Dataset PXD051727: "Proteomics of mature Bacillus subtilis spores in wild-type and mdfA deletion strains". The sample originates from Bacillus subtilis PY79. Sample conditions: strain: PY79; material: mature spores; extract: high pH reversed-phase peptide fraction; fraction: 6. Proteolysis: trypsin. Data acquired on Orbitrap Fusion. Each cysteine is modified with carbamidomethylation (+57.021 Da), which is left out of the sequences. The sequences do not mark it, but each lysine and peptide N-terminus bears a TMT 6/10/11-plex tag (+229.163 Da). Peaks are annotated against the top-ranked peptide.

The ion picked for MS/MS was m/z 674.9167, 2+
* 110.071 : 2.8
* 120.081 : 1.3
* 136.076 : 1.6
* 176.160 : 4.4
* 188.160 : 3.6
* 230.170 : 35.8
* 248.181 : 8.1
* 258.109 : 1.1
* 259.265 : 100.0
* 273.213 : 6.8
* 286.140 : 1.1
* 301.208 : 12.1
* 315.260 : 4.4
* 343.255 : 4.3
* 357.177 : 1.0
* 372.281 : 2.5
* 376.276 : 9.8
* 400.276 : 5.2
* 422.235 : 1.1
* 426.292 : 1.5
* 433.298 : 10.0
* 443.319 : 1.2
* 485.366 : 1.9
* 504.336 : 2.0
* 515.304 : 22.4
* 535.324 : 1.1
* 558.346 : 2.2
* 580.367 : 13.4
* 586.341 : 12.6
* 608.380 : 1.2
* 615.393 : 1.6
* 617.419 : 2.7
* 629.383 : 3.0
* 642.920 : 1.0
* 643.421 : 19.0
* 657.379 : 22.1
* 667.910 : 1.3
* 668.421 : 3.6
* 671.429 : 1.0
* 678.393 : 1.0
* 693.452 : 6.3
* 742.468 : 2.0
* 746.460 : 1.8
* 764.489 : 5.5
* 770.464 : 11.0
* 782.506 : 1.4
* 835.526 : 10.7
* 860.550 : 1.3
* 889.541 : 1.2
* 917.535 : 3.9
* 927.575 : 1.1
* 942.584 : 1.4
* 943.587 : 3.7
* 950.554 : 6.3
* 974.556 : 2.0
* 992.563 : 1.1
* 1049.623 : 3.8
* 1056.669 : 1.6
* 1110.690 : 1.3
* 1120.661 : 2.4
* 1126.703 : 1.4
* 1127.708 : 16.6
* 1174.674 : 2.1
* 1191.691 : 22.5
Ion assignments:
230.170 cleaved tag
315.260 a1+
343.255 b1+
376.276 y1+
426.292 b2-CH4SO+
504.336 y2+
617.419 y3+
642.920 p-CH4SO++
668.421 b4-CH4SO+
746.460 y4+
942.584 y6-CH4SO+
Suggested sequence: LM[Oxidation]IELQK
Confidence: 90%
Modified residues: oxidation on M2
Molecular formula: C55[13C]8H111N11[15N]2O16S
Theoretical neutral mass: 1347.8202 Da
Error: -1.0 ppm
Bonds covered: 5 of 6
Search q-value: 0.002
Protein's organism: Bacillus subtilis
Neutral mass: 1347.819 Da
Residues whose order the peaks leave open: M2-I3